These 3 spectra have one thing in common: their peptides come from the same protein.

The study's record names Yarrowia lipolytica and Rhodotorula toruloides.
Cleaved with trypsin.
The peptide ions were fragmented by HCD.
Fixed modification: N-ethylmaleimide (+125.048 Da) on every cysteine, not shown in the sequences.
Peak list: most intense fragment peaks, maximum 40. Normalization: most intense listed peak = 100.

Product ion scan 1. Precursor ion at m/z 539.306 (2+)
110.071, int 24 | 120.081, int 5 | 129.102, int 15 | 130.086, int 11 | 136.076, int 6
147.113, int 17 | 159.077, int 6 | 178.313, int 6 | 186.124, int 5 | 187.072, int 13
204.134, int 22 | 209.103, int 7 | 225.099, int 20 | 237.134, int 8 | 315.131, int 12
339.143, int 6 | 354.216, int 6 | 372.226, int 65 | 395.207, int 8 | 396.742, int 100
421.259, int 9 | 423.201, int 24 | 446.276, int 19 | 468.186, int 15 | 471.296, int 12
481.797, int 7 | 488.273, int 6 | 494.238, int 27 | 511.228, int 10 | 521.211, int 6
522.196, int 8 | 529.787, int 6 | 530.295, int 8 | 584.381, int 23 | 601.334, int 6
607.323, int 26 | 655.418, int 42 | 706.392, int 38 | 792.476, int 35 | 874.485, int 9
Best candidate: DAVHAIVPAGK (99%)
Identified fragments:
110.071, int 24 = imm. H | 120.081, int 5 = none | 129.102, int 15 = y1-H2O | 130.086, int 11 = y1-NH3 | 136.076, int 6 = none
147.113, int 17 = y1 | 159.077, int 6 = a2 | 178.313, int 6 = none | 186.124, int 5 = y2-H2O | 187.072, int 13 = b2
204.134, int 22 = y2 | 209.103, int 7 = int. HA | 225.099, int 20 = none | 237.134, int 8 = int. VH | 315.131, int 12 = none
339.143, int 6 = none | 354.216, int 6 = y4-H2O | 372.226, int 65 = y4 | 395.207, int 8 = a4 | 396.742, int 100 = y8++
421.259, int 9 = int. VHAI | 423.201, int 24 = b4 | 446.276, int 19 = y9++ | 468.186, int 15 = none | 471.296, int 12 = y5
481.797, int 7 = y10++ | 488.273, int 6 = none | 494.238, int 27 = b5 | 511.228, int 10 = none | 521.211, int 6 = none
522.196, int 8 = none | 529.787, int 6 = none | 530.295, int 8 = none | 584.381, int 23 = y6 | 601.334, int 6 = none
607.323, int 26 = b6 | 655.418, int 42 = y7 | 706.392, int 38 = b7 | 792.476, int 35 = y8 | 874.485, int 9 = b9

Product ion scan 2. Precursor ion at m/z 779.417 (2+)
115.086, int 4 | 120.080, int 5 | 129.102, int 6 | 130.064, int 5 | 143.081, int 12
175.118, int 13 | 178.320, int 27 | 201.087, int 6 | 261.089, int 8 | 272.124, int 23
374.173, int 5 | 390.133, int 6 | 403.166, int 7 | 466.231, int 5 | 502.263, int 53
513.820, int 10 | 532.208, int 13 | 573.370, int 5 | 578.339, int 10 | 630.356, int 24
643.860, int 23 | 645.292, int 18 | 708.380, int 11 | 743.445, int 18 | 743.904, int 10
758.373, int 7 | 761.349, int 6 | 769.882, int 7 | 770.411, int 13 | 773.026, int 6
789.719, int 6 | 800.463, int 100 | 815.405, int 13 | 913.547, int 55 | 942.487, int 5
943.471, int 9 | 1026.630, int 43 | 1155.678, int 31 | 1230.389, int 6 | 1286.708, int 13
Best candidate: AAEMELLGLKPTER (99%)
Identified fragments:
115.086, int 4 = a2 | 120.080, int 5 = none | 129.102, int 6 = none | 130.064, int 5 = none | 143.081, int 12 = b2
175.118, int 13 = y1 | 178.320, int 27 = none | 201.087, int 6 = int. AE | 261.089, int 8 = int. EM | 272.124, int 23 = b3
374.173, int 5 = int. MEL | 390.133, int 6 = int. EME | 403.166, int 7 = b4 | 466.231, int 5 = none | 502.263, int 53 = y4
513.820, int 10 = y9++ | 532.208, int 13 = b5 | 573.370, int 5 = none | 578.339, int 10 = y10++ | 630.356, int 24 = y5
643.860, int 23 = y11++ | 645.292, int 18 = b6 | 708.380, int 11 = y12++ | 743.445, int 18 = y6 | 743.904, int 10 = y13++
758.373, int 7 = b7 | 761.349, int 6 = none | 769.882, int 7 = none | 770.411, int 13 = precursor-H2O++ | 773.026, int 6 = none
789.719, int 6 = none | 800.463, int 100 = y7 | 815.405, int 13 = b8 | 913.547, int 55 = y8 | 942.487, int 5 = none
943.471, int 9 = none | 1026.630, int 43 = y9 | 1155.678, int 31 = y10 | 1230.389, int 6 = none | 1286.708, int 13 = y11

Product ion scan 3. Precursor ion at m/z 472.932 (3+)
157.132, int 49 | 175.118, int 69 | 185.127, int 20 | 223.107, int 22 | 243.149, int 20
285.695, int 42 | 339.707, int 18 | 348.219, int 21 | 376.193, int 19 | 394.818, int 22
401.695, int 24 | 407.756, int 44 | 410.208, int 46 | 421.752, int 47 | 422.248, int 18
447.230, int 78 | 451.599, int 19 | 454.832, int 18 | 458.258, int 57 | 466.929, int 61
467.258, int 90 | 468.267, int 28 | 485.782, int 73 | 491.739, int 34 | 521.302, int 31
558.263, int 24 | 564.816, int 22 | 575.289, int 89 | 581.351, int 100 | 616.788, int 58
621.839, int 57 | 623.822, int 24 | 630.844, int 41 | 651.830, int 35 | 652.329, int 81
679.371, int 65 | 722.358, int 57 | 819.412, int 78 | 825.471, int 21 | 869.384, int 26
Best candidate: RRATLPFQASNR (99%)
Identified fragments:
157.132, int 49 = none | 175.118, int 69 = y1 | 185.127, int 20 = none | 223.107, int 22 = none | 243.149, int 20 = b4++
285.695, int 42 = none | 339.707, int 18 = b6-NH3++ | 348.219, int 21 = b6++ | 376.193, int 19 = y3 | 394.818, int 22 = none
401.695, int 24 = y7-NH3++ | 407.756, int 44 = none | 410.208, int 46 = y7++ | 421.752, int 47 = b7++ | 422.248, int 18 = none
447.230, int 78 = y4 | 451.599, int 19 = none | 454.832, int 18 = none | 458.258, int 57 = none | 466.929, int 61 = precursor-H2O+++
467.258, int 90 = precursor-NH3+++ | 468.267, int 28 = b4-NH3 | 485.782, int 73 = b8++ | 491.739, int 34 = none | 521.302, int 31 = b9++
558.263, int 24 = y5-NH3 | 564.816, int 22 = b10++ | 575.289, int 89 = y5 | 581.351, int 100 = b5-NH3 | 616.788, int 58 = none
621.839, int 57 = b11++ | 623.822, int 24 = none | 630.844, int 41 = y11++ | 651.830, int 35 = none | 652.329, int 81 = none
679.371, int 65 = none | 722.358, int 57 = y6 | 819.412, int 78 = y7 | 825.471, int 21 = b7-NH3 | 869.384, int 26 = none

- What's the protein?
  Uncharacterized protein (FGENESH: predicted gene_17.113, A0A0K3CP54, Rhodotorula toruloides).

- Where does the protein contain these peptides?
  RRATLPFQASNR (128-139), DAVHAIVPAGK (432-442), AAEMELLGLKPTER (932-945).

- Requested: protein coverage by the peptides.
  Of 991 residues, they cover 37 (4%).